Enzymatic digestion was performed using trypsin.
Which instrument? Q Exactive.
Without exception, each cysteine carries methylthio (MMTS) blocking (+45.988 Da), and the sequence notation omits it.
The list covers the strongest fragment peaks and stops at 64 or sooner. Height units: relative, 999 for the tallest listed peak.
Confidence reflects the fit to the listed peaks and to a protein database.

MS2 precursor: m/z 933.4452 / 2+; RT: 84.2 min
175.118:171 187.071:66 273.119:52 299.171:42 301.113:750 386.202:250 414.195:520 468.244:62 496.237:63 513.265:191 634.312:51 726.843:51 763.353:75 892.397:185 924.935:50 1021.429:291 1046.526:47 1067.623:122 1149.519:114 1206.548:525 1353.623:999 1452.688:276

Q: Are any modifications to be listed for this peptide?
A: No.

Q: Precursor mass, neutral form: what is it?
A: Subtract 1.00728 from the m/z and multiply the result by 2: 1864.876 Da.

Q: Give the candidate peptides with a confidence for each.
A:
#1 DANLVFGKEEETSVGDR 99%

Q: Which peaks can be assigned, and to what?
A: y12 = 1353.623 | b3 = 301.113 | y11 = 1206.548 | b4 = 414.195 | y9 = 1021.429 | y13 = 1452.688 | a4 = 386.202 | b5 = 513.265 | y8 = 892.397 | y1 = 175.118 | y10 = 1149.519 | y7 = 763.353 | b2 = 187.071 | b5-NH3 = 496.237 | a3 = 273.119 | y13^2+ = 726.843 | y6 = 634.312 | prec-NH3^2+ = 924.935 | int. ANL = 299.171

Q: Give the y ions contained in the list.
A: y1, y6, y7, y8, y9, y10, y11, y12 and y13.